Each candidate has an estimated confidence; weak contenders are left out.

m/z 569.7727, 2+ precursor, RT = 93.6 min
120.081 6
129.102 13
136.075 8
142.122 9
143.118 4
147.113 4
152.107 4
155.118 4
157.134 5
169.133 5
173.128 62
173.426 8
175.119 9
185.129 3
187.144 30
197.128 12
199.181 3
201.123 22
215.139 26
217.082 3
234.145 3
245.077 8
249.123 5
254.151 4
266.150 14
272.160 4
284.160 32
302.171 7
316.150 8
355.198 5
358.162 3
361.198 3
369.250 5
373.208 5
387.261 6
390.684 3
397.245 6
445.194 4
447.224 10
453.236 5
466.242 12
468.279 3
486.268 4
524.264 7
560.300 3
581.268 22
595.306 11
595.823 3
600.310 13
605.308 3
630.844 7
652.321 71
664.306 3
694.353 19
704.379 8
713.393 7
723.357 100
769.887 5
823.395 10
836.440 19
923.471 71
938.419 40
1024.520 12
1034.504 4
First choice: SLDELDSFGR
Estimated probability: 0.99
Could also be: none
Molecular formula: C48H75N13O19
Calculated mass: 1137.5302 Da
Precursor mass error: +0.6 ppm
Explained intensity: 26%
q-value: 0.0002
Taxon: Enterocloster citroniae
Stretches of unproven order: S1-L2, S7-G9
Matched peaks: 120.081 = imm F | 173.128 = a(2) | 175.119 = y(1) | 201.123 = b(2) | 316.150 = b(3) | 358.162 = int(LDE) | 445.194 = b(4) | 466.242 = y(4) | 581.268 = y(5) | 694.353 = y(6) | 823.395 = y(7) | 938.419 = y(8)
Likely interfering peptide: LTSIAGAYWR/2 at m/z 569.31, with 215.139 = b(2) | 302.171 = b(3) | 361.198 = y(2) | 524.264 = y(3) | 652.321 = y(5) | 723.357 = y(6) | 836.440 = y(7) | 923.471 = y(8) | 1024.520 = y(9)

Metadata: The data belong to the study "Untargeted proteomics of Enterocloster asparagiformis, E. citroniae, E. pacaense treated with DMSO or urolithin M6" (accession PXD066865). Conditions of this sample: material: cell lysate; treatment: vehicle (DMSO); time: 4 h. Enzyme: trypsin. Source instrument: Orbitrap Fusion.